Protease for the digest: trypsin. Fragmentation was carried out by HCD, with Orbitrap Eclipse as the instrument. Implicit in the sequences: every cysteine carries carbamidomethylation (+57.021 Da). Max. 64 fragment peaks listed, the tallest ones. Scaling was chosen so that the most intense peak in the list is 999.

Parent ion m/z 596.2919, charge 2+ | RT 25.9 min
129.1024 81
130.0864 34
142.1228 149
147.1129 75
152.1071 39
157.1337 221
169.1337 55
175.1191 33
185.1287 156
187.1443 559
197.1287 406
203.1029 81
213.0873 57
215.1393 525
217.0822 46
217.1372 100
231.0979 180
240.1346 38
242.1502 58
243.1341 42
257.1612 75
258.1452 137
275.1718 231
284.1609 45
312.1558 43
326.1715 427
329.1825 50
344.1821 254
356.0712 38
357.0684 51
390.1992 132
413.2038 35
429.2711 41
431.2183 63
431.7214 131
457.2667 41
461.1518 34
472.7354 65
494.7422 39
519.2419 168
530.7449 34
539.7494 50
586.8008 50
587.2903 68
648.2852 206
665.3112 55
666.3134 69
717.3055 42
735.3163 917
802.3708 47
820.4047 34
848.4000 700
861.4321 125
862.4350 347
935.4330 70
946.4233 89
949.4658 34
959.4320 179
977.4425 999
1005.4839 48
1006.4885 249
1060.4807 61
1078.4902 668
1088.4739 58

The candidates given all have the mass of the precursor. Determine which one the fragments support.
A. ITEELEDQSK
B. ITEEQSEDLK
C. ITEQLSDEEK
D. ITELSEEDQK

D. Match counts for b and y ions: 7 for A, 7 for B, 7 for C and 13 for D.

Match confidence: 0.99
Labelled peaks:
147.11: y1
275.17: y2
390.20: y3
519.24: y4
648.29: y5
735.32: y6
848.40: y7
977.44: y8
1078.49: y9
539.75: y9++
215.14: b2
344.18: b3
457.27: b4
129.10: y1-H2O
130.09: y1-NH3
257.16: y2-H2O
258.15: y2-NH3
717.31: y6-H2O
959.43: y8-H2O
1060.48: y9-H2O
530.74: y9-H2O++
197.13: b2-H2O
326.17: b3-H2O
187.14: a2
429.27: a4
587.29: p-H2O++
203.10: TE-CO internal
213.09: TE-H2O internal
217.08: SE internal
231.10: TE internal
243.13: EL internal
461.15: SEED internal
Likely also present: ALGSPVTESNSK, 2+, precursor 595.31. Ions: b2 185.13, b3 242.15, b4 329.18, y6 665.31, y8 861.43, y10 1005.48